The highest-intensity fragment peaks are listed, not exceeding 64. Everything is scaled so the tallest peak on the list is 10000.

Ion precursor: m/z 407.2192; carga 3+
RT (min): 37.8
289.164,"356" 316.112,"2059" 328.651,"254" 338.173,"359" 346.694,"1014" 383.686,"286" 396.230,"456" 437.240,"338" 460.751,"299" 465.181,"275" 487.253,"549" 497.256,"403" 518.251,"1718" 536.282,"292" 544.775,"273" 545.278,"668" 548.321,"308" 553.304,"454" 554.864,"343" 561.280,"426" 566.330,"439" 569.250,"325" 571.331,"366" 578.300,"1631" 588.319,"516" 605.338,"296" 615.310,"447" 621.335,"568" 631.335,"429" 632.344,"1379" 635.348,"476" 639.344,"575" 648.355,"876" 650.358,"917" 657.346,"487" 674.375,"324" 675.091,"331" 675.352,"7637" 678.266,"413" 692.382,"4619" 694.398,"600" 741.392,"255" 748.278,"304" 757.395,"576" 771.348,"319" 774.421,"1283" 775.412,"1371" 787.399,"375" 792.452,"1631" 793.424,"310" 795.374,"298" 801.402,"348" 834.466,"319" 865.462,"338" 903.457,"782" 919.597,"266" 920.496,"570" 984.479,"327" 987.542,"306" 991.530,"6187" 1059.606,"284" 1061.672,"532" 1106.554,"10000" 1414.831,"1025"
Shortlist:
- LDAEVPTRYR (99%)
Modifications: none
Molecular formula: C53H86N16O17
Share of listed intensity explained: 61%
Cleavages seen: 5 of 9
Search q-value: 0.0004
Protein: Plakophilin-1 (PKP1, Q13835)
Organism: Homo sapiens
Annotated peaks:
289.164 y4-H2O++
316.112 DAE internal
346.694 y5++
396.230 y6++
460.751 y7++
544.775 y9-H2O++
545.278 y9-NH3++
578.300 y4-NH3+
674.375 y5-H2O+
675.352 y5-NH3+
692.382 y5+
774.421 y6-NH3+
903.457 y7-NH3+
920.496 y7+
991.530 y8+
1106.554 y9+

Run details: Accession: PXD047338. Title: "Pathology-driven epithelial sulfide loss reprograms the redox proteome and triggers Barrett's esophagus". This one is from Homo sapiens. The digestion used trypsin. The experiment used timsTOF Pro 2 as its mass spectrometer.